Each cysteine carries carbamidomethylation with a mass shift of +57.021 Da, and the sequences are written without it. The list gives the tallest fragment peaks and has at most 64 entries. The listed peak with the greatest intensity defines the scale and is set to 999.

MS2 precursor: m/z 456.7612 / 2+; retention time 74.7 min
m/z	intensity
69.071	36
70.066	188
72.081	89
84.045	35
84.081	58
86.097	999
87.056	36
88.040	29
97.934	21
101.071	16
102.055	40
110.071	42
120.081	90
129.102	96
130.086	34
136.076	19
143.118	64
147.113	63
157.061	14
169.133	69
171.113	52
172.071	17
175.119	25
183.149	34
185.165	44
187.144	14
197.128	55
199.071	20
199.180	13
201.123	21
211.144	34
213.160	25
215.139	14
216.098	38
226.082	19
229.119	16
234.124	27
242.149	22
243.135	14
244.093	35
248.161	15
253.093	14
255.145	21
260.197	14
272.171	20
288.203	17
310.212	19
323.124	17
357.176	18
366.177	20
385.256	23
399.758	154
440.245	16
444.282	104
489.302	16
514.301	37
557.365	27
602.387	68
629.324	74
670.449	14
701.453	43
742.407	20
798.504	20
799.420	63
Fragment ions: 175.119: y1 +R, 272.171: y2 +P, 385.256: y3 +L, 514.301: y4 +E, 629.324: y5 +D, 742.407: y6 +I, 799.420: y7 +G, 171.113: b2 +IG, 255.145: y2-NH3, 143.118: a2, 183.149: int LP-CO, 201.123: int ID-CO, 211.144: int LP, 215.139: int EL-CO, 229.119: int ID, 243.135: int EL, 70.066: imm(P), 84.045: imm(E-H2O), 86.097: imm(L/I), 88.040: imm(D), 102.055: imm(E)
Rank 1: IGIDELPR (secure)
Chemical formula: C40H69N11O13
Calculated mass: 911.5076 Da
Precursor mass error: +0.2 ppm
Intensity explained: 53%
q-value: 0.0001
Protein match: Uncharacterized protein (NEMVEDRAFT_v1g197490, A7RI76)
Position in protein: 47-54
Order not fixed by the main ion series: none

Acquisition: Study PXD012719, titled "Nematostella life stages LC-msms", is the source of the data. The specimen is from Nematostella vectensis. Peptides were generated by digestion with trypsin. Precursors were fragmented using HCD; instrument: Q Exactive.